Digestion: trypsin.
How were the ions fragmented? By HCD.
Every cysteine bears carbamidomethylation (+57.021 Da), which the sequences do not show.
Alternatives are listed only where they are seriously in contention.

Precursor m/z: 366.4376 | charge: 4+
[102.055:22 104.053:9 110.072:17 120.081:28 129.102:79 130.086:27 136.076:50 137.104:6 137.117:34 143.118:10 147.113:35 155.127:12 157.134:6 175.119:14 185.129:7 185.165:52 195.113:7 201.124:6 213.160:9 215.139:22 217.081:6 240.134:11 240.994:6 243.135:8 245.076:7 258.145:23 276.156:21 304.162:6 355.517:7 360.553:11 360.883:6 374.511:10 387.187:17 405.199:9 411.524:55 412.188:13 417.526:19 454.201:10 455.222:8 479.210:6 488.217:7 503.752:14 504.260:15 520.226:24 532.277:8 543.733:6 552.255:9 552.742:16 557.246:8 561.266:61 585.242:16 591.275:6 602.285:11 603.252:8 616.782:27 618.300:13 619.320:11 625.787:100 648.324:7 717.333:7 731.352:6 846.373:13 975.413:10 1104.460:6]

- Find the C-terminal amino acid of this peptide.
  K (lysine).

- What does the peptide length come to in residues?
  A total of 12 residues.

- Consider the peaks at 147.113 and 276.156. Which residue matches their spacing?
  The observed gap, 129.043, agrees with the residue mass of glutamate (E), 129.043.

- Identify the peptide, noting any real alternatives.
  VIEN(deam)RAMKDEEK [secure, 99%]

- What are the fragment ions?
  102.06: imm(E)
104.05: imm(M)
129.10: y1-H2O
130.09: y1-NH3
147.11: y1
185.17: a2
213.16: b2
215.14: int(IE-CO)
217.08: int(EN(deam)-CO)
243.14: int(IE)
245.08: int(EN(deam))
258.15: y2-H2O
276.16: y2
374.51: y9(3+)
387.19: y3-H2O
405.20: y3
417.53: y10(3+)
455.22: y11(3+)
503.75: y8(2+)
520.23: y4
552.26: y9-H2O(2+)
561.27: y9(2+)
616.78: y10-H2O(2+)
625.79: y10(2+)
648.32: y5

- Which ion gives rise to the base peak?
  At m/z 625.787: y10(2+), corresponding to the last 10 residues (ENRAMKDEEK), charge 2+.

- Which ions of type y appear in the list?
  y1, y2, y3, y4, y5, y8, y9, y10 and y11.

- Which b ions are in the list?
  b2.

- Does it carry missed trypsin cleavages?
  The enzyme failed to cut after R5 and K8, giving a count of 2.